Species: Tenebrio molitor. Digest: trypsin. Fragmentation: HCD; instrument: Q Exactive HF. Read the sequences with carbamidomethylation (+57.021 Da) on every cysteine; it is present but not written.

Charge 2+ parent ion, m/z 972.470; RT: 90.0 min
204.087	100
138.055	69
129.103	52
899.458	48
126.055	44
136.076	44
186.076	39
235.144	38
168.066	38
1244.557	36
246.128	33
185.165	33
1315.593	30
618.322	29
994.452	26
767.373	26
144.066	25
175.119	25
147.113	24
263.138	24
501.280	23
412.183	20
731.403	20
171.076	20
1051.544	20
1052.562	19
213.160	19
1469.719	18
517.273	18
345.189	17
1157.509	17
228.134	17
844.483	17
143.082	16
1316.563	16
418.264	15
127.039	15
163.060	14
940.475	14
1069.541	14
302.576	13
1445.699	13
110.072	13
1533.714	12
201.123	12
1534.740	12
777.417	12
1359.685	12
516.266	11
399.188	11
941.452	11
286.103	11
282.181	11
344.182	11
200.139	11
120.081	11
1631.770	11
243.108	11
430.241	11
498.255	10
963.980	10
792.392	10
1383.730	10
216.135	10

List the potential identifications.
- VITDSLASYSDDCVTAVK, high

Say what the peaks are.
y1-H2O	129.103
imm Y	136.076
y11	1244.557
a2	185.165
y12	1315.593
y9	994.452
y1	147.113
b2	213.160
y10	1157.509
y4	418.264
b5	516.266
b5-H2O	498.255
y7	792.392